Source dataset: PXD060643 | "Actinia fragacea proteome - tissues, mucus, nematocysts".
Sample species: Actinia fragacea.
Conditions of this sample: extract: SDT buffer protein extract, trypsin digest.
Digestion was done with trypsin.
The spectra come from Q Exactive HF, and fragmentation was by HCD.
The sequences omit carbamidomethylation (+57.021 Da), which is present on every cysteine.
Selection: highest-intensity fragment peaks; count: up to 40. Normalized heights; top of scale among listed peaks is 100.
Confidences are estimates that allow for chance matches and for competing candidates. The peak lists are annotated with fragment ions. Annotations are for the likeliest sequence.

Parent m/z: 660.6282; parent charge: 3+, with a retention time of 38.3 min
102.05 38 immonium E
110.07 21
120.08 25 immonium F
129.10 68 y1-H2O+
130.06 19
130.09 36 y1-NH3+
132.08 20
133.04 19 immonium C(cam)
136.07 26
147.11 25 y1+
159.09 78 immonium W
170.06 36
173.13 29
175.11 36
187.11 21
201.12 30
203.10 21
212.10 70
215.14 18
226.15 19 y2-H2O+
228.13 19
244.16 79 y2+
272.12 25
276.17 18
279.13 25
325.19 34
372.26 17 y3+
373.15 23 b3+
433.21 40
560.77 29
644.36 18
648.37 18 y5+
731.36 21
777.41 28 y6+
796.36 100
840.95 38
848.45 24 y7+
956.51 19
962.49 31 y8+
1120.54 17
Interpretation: WGEICNEENAEEFKPK (confidence 0.99)
Theoretical neutral mass: 1978.8731 Da | Explained intensity: 41% | Backbone bonds with an ion: 8 of 15 | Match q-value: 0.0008 | From protein: Failed axon connections homolog (LOC116292858, A0A6P8HM51) | Residues: 295-310 | Specificity: one end was not made by the enzyme | Order not fixed by the main ion series: W1-E3, I4-E8, E12-F13